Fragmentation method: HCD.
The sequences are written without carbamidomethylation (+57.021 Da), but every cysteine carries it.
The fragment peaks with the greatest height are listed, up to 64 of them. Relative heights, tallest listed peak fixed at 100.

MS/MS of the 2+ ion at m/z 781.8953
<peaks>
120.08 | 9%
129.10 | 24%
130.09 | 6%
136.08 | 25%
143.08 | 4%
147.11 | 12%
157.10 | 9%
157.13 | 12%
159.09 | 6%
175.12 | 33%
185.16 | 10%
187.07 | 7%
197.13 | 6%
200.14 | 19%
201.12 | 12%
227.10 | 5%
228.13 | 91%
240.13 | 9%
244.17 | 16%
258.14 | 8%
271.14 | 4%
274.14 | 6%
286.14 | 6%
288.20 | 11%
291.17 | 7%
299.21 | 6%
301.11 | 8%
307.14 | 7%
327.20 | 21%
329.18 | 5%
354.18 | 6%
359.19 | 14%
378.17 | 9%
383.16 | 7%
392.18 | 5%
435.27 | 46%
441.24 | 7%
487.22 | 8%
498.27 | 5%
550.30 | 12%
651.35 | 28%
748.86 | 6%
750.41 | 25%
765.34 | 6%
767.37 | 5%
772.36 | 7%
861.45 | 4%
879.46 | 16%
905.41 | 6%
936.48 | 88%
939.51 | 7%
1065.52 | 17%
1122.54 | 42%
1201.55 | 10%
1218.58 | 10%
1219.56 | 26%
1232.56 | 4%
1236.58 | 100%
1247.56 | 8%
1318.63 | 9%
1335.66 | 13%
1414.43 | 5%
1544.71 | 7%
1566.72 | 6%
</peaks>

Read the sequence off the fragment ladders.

Neutral precursor mass: 1561.776 Da, from m/z 781.8953 at charge 2+.

Here is the y series, read from the C-terminus and starting from water plus a proton (19.018):
y1 175.12: +156.10 = R
y2 288.20: +113.08 = L/I
y3 435.27: +147.07 = F
y4 550.30: +115.03 = D
y5 651.35: +101.05 = T
y6 750.41: +99.06 = V
y7 879.46: +129.05 = E
y8 936.48: +57.02 = G
y9 1065.52: +129.04 = E
y10 1122.54: +57.02 = G
y11 1236.58: +114.04 = N
y12 1335.66: +99.08 = V
Delta mass, final y ion to intact peptide (MH+): 227.12 = a gap that fits A + R, or L/I + N, or Q + V (order open)

b ladder (N-terminus first), start = proton (1.007):
b2 228.13: +227.12 = a gap that fits A + R, or L/I + N, or Q + V (order open)
b3 327.20: +99.07 = V
b4 441.24: +114.04 = N
b5 498.27: +57.03 = G

Together the steps give [227.12 Da]VNGEGEVTDFLR, with each open stretch written as its mass. Any L could be I.

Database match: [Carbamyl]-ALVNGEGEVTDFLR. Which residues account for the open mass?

227.12: [Carbamyl]-AL, 227.127 by calculation
Calculated mass 1561.774 Da; observed 1561.776 Da.

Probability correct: 0.99
Assigned peaks:
y1	175.12
y2	288.20
y3	435.27
y4	550.30
y5	651.35
y6	750.41
y7	879.46
y8	936.48
y9	1065.52
y10	1122.54
y11	1236.58
y12	1335.66
b2	228.13
b3	327.20
b4	441.24
b5	498.27
y7-H2O	861.45
y11-H2O	1218.58
y11-NH3	1219.56
y12-NH3	1318.63
a2	200.14
a3	299.21
int. GE	187.07
int. VT	201.12
int. VNG	271.14
int. GEV	286.14
int. NGE	301.11
imm F	120.08